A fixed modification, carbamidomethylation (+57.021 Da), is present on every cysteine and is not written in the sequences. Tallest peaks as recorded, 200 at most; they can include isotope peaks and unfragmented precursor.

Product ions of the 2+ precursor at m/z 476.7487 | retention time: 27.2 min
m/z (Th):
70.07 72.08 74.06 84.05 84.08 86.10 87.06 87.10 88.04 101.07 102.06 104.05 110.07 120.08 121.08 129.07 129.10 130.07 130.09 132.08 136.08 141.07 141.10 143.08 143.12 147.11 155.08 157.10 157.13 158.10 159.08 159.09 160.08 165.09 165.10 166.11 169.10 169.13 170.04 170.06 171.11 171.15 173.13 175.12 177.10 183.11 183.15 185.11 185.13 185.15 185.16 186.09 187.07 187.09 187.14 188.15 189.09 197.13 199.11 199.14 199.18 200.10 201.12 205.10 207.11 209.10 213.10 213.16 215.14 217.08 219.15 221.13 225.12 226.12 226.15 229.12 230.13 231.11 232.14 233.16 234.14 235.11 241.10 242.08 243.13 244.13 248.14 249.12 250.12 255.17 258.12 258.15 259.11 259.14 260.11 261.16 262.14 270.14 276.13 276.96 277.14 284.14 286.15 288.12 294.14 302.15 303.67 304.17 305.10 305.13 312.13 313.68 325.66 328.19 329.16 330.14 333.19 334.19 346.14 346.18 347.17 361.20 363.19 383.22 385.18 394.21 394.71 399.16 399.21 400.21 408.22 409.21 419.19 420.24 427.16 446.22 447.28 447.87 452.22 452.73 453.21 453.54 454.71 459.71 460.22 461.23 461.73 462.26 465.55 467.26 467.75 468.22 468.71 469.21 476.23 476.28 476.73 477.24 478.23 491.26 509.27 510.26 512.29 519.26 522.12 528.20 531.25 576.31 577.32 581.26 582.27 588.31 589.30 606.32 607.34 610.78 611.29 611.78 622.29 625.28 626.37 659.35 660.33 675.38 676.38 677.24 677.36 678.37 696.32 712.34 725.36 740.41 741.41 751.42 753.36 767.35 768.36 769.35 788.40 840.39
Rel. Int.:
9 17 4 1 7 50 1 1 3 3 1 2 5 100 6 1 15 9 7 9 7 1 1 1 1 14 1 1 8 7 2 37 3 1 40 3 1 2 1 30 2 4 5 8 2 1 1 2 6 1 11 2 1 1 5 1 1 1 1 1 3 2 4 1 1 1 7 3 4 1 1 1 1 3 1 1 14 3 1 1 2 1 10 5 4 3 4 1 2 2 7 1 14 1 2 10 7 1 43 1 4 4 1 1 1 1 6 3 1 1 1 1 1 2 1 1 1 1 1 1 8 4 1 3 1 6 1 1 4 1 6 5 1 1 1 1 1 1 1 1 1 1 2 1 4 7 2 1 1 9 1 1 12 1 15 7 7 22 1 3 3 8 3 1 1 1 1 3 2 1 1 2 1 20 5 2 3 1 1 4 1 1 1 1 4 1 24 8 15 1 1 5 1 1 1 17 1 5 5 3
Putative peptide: FQAPTFNK
Confidence in the match: very strong
Modifications: none
Molecular formula: C45H65N11O12
Calculated mass: 951.4814 Da
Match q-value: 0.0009
From protein: non-specific serine/threonine protein kinase (PSYICH_LOCUS4557, A0A9P0CR31)
Protein's organism: Psylliodes chrysocephalus
Explained peaks:
m/z 120.08: Imm-F
m/z 276.13: b_2
m/z 677.36: y_6
m/z 606.32: y_5
m/z 129.10: y_1-H2O
m/z 147.11: y_1
m/z 259.11: b_2-NH3
m/z 261.16: y_2
m/z 70.07: Imm-P
m/z 678.37: y_6 13C
m/z 347.17: b_3
m/z 258.12: b_2-H2O
m/z 130.09: y_1-NH3
m/z 84.08: Imm-K-NH3
m/z 303.67: y_5²⁺
m/z 121.08: Imm-F 13C
m/z 408.22: y_3
m/z 394.21: y_7-H2O²⁺
m/z 788.40: y_7-NH3
m/z 277.14: b_2 13C
m/z 248.14: a_2
m/z 74.06: Imm-T
m/z 460.22: int(PTFN)
m/z 509.27: y_4
m/z 491.26: y_4-H2O
m/z 244.13: y_2-NH3
m/z 304.17: y_5²⁺ 13C
m/z 101.07: Imm-Q
m/z 588.31: y_5-H2O
m/z 260.11: b_2-NH3 13C
m/z 84.05: Imm-Q-NH3
m/z 589.30: y_5-NH3
m/z 659.35: y_6-H2O
m/z 660.33: y_6-NH3
m/z 394.71: y_7-H2O²⁺ 13C
m/z 329.16: b_3-H2O
m/z 270.14: int(APT)
m/z 330.14: b_3-NH3
m/z 346.18: int(PTF)
m/z 87.06: Imm-N
Probable co-eluting peptide: WAADTFDK (2+), giving y_2 262.14, y_3 409.21, y_5 625.28, y_6 696.32, y_7 767.35

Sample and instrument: This one is from Psylliodes chrysocephalus. Sample details: material: whole body, adult females (pool of 4). The digestion used trypsin. Data were collected with HCD fragmentation on Q Exactive.